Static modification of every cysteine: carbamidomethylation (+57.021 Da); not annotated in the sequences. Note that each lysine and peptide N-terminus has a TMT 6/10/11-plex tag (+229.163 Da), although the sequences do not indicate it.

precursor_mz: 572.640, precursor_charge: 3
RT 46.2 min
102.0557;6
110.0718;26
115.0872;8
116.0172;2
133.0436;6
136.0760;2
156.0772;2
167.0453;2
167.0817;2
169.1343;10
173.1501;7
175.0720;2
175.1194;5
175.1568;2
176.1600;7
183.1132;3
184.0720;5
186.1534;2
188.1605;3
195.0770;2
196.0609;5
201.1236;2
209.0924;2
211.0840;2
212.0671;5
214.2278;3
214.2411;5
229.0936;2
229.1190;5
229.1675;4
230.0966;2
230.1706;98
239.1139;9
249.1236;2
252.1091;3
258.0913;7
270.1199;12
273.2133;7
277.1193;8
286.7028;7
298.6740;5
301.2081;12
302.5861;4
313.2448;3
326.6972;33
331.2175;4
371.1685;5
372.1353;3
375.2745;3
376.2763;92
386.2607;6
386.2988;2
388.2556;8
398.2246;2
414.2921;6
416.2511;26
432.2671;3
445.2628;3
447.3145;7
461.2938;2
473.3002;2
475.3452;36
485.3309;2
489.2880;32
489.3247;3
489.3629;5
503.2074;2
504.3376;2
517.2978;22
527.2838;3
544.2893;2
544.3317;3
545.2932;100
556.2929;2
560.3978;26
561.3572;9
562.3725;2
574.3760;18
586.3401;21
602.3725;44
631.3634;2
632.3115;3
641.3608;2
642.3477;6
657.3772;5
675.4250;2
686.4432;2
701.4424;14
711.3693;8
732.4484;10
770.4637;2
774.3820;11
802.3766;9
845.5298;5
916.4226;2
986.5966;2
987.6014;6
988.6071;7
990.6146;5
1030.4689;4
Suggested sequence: WEPCNNNPVK (very strong, 99%)
Formula: C70[13C]8H120N18[15N]2O21S; Calculated monoisotopic mass: 1714.8867 Da; Explained intensity: 46%; Bond coverage: 9 of 9; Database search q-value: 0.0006; Protein: Myomesin-1 (Myom1, Q62234); Species: Mus musculus
Interpreted peaks: y(1) 376.2763 | y(2) 475.3452 | y(3)(2+) 286.7028 | y(4) 686.4432 | b(1) 416.2511 | b(2) 545.2932 | b(3) 642.3477 | b(4) 802.3766 | b(5) 916.4226 | b(6) 1030.4689 | b(2)-H2O 527.2838 | a(1) 388.2556 | a(2) 517.2978 | a(4) 774.3820 | int PCN 372.1353 | imm E 102.0557 | imm C(cam) 133.0436 | whole tag 230.1706

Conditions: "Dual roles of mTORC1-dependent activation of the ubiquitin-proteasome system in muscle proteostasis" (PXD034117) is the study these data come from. Sample origin: Mus musculus. Digestion was done with trypsin. The mass spectrometer was Q Exactive HF.